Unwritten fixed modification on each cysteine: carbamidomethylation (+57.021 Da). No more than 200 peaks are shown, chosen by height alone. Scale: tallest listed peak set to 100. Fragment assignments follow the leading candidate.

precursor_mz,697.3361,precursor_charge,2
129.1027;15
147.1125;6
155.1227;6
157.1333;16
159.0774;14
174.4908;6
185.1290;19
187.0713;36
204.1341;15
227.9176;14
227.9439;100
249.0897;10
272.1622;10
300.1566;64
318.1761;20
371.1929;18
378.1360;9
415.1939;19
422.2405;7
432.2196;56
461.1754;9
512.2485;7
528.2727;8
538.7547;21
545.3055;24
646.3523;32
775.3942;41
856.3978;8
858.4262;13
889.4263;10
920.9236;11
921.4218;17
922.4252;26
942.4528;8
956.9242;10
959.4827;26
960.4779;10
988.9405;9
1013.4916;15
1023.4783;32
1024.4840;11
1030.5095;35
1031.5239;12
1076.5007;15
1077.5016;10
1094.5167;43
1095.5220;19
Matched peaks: 147.1125 = y1; 204.1341 = y2; 318.1761 = y3; 432.2196 = y4; 545.3055 = y5; 646.3523 = y6; 775.3942 = y7; 922.4252 = y8; 1023.4783 = y9; 512.2485 = y9^2+; 1094.5167 = y10; 187.0713 = b2; 300.1566 = b3; 371.1929 = b4; 1076.5007 = b10; 129.1027 = y1-H2O; 415.1939 = y4-NH3; 528.2727 = y5-NH3; 858.4262 = y8-CH4SO; 959.4827 = y9-CH4SO; 538.7547 = y10-H2O^2+; 159.0774 = a2; 272.1622 = a3; 157.1333 = int. AI-CO; 185.1290 = int. AI; 249.0897 = int. TM(ox); 378.1360 = int. TM(ox)E; 960.4779 = y9-CH4SO iso1; 1024.4840 = y9 iso1; 1077.5016 = b10 iso1; 1095.5220 = y10 iso1
Plausible peptides:
#1 DAIATM(ox)ETINNGK (99%)
Formula: C56H96N16O23S
Precursor error: +1.5 ppm
Intensity explained: 71%
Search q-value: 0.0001
Residues the ladder does not order: D1-A2

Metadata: Species in the dataset: Mus musculus and Heterocephalus glaber. The sample: extract: in-gel tryptic digest. The protease here was trypsin. Instrument used: Orbitrap Exploris 480. Fragmentation used: HCD.